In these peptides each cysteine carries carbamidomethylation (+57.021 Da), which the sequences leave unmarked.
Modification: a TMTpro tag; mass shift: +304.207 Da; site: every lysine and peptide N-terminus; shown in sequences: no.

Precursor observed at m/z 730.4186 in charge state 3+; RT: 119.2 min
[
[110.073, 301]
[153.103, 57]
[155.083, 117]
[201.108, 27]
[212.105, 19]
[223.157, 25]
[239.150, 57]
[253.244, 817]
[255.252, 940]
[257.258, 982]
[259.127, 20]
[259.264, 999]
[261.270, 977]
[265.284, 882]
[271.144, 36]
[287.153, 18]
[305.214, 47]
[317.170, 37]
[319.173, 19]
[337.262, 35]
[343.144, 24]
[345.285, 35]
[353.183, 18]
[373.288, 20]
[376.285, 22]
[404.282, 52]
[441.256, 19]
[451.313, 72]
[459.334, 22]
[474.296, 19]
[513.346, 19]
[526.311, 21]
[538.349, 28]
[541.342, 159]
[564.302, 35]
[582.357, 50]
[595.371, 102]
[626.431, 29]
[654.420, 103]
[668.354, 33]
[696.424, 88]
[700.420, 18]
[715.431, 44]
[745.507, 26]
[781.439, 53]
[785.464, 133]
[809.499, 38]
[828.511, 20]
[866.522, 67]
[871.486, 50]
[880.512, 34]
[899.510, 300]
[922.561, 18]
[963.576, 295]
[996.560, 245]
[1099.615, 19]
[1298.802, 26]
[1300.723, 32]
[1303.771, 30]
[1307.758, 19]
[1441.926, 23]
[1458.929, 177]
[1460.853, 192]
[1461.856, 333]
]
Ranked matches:
* VHLMNPMVPGLTGSK 99%
Chemical formula: C85[13C]14H167N21[15N]4O25S2; Calculated mass: 2188.2357 Da; Share of listed intensity explained: 23%; Order not shown by the fragments: none
Explained peaks:
Imm-H: 110.073
whole tag: 305.214
int MNP: 343.144
a1: 376.285
b1: 404.282
b5-H2O^2: 441.256
y1: 451.313
a2: 513.346
y2: 538.349
b2: 541.342
b7^2: 564.302
y3: 595.371
a3: 626.431
b3: 654.420
y4: 696.424
b4: 785.464
y5: 809.499
y6: 866.522
b5: 899.510
y7: 963.576
b6: 996.560

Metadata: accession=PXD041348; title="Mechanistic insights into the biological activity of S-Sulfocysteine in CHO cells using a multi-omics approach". Sample from Cricetulus griseus. Experimental condition: run type: fraction series; strain: CHO-K1 GS; material: cells; extract: tryptic peptides, high pH reversed-phase fraction; fraction: fraction 4. Protease used: trypsin. The peptides were measured on timsTOF Pro.